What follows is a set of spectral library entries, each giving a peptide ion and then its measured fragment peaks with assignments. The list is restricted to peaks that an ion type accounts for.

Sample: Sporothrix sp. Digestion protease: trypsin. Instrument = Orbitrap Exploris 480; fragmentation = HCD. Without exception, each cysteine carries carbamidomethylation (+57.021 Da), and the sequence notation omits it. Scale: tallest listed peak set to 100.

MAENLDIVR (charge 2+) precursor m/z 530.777
175.091 [100] a2; 175.120 [60] y1; 203.085 [50] b2; 274.188 [15] y2; 332.127 [9] b3; 387.271 [37] y3
502.300 [45] y4; 522.267 [22] precursor-NH3²⁺; 615.386 [29] y5; 729.426 [65] y6; 840.460 [14] y7-H2O; 858.468 [91] y7
912.482 [10] y8-NH3; 929.505 [73] y8
Confidence: 99%

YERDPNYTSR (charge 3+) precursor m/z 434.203
136.076 [100] imm(Y); 158.093 [7] y1-NH3; 175.119 [29] y1; 212.104 [5] int. PN; 245.125 [5] y2-NH3; 262.151 [20] y2
265.117 [7] a2; 272.135 [4] int. RD; 282.624 [13] b4²⁺; 363.199 [29] y3; 369.181 [4] y6²⁺; 401.179 [8] int. ERD
496.233 [8] y8-NH3²⁺; 504.748 [7] y8²⁺; 508.254 [5] y4-H2O; 526.263 [25] y4; 560.757 [14] y9-NH3²⁺; 564.241 [23] b4
569.267 [15] y9²⁺; 623.283 [4] y5-NH3; 640.305 [5] y5; 720.337 [5] y6-NH3; 737.358 [6] y6; 775.339 [18] b6
Confidence: 99%